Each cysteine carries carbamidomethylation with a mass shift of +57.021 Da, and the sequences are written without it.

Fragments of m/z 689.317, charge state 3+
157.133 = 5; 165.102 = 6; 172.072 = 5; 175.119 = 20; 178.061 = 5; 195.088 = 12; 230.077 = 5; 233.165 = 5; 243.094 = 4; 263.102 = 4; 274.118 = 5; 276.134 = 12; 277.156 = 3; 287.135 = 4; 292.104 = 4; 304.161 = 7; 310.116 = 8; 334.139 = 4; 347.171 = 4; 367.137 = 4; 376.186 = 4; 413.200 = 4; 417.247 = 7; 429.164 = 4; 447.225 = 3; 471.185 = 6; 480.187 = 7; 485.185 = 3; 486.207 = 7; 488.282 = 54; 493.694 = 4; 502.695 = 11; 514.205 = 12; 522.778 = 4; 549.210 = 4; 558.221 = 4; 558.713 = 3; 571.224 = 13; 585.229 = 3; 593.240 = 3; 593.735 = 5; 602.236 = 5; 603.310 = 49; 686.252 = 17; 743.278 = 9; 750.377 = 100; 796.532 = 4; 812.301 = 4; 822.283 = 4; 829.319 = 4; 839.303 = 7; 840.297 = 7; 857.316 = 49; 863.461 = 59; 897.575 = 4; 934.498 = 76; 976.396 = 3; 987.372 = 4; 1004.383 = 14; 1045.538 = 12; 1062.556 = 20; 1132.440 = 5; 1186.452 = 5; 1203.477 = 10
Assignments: y(1) = 175.119; y(2) = 304.161; y(3) = 417.247; y(4) = 488.282; y(5) = 603.310; y(6) = 750.377; y(7) = 863.461; y(8) = 934.498; y(9) = 1062.556; b(2) = 195.088; b(3) = 310.116; b(4) = 367.137; b(5) = 514.205; b(6) = 571.224; b(7) = 686.252; b(8) = 743.278; b(9) = 857.316; b(9)²⁺ = 429.164; b(10) = 1004.383; b(10)²⁺ = 502.695; b(11) = 1132.440; b(12) = 1203.477; y(2)-NH3 = 287.135; y(9)-NH3 = 1045.538; y(9)-H2O²⁺ = 522.778; b(3)-H2O = 292.104; b(9)-H2O = 839.303; b(9)-NH3 = 840.297; b(10)-H2O²⁺ = 493.694; b(12)-NH3 = 1186.452; b(12)-H2O²⁺ = 593.240; b(12)-NH3²⁺ = 593.735; a(5) = 486.207; a(9) = 829.319; int GN = 172.072; int GDG = 230.077; int FD = 263.102; int FQ = 276.134; int FDA = 334.139; int FQA = 347.171; int LFD = 376.186; int ALFD = 447.225
Proposed sequence: GHDGFGDGNFQALFDAIER - almost certain
Intensity explained: 87%
Cleavages seen: 17 of 18
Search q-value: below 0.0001
Residues the ladder does not order: G1-H2

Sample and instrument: Experimental condition: organism: Bdellovibrio bacteriovorus; material: cells; extract: whole cell extract; method: Q Exactive, HCD, 120 min gradient. Enzymatic digestion was performed using trypsin. Fragmented using HCD.